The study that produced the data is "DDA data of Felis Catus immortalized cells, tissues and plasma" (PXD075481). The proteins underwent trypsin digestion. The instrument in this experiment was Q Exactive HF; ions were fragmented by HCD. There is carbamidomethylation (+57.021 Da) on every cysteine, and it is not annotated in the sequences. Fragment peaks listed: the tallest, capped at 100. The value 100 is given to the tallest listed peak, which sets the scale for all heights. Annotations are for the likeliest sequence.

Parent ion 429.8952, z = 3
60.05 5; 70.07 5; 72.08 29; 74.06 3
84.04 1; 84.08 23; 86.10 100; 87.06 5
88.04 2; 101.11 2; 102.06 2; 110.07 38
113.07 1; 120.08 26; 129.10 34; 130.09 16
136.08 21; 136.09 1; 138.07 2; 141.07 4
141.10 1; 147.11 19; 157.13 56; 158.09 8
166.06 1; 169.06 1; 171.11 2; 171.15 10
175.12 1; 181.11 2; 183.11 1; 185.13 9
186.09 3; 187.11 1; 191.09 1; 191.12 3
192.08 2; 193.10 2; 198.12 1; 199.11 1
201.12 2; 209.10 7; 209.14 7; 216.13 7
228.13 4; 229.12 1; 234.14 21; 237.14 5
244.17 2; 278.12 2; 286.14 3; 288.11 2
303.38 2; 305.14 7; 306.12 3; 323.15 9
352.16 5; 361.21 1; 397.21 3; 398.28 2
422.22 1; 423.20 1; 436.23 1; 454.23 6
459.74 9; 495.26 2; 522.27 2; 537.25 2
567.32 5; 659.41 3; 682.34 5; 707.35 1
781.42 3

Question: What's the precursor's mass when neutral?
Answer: 1286.664 Da, obtained as 3 × (m/z − 1.00728).

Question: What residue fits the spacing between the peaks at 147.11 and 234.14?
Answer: gap=87.03; residue=serine (S); residue mass=87.03

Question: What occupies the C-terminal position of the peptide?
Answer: K, that is, lysine.

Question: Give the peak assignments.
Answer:
m/z 147.11: y1+ +K
m/z 74.06: y1++
m/z 234.14: y2+ +S
m/z 397.21: y3+ +Y
m/z 199.11: y3++
m/z 454.23: y4+ +G
m/z 567.32: y5+ +L
m/z 682.34: y6+ +D
m/z 781.42: y7+ +V
m/z 459.74: y8++ +H
m/z 495.26: y9++ +A
m/z 185.13: b2+ +AL
m/z 129.10: y1-H2O+
m/z 130.09: y1-NH3+
m/z 216.13: y2-H2O+
m/z 436.23: y4-H2O+
m/z 157.13: a2+
m/z 158.09: int NA-CO
m/z 171.11: int LG
m/z 181.11: int AH-CO
m/z 186.09: int NA
m/z 201.12: int DL-CO
m/z 209.10: int AH
m/z 209.14: int HV-CO
m/z 228.13: int LN
m/z 229.12: int DL
m/z 237.14: int HV
m/z 286.14: int DLG
m/z 323.15: int NAH
m/z 352.16: int HVD
m/z 422.22: int NAHV
m/z 423.20: int AHVD
m/z 60.05: imm S
m/z 72.08: imm V
m/z 84.08: imm K-NH3
m/z 86.10: imm L/I
m/z 87.06: imm N
m/z 88.04: imm D
m/z 101.11: imm K
m/z 110.07: imm H
m/z 136.08: imm Y

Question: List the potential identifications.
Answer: ALNAHVDLGYSK
Reliability: 0.99
Close rivals: none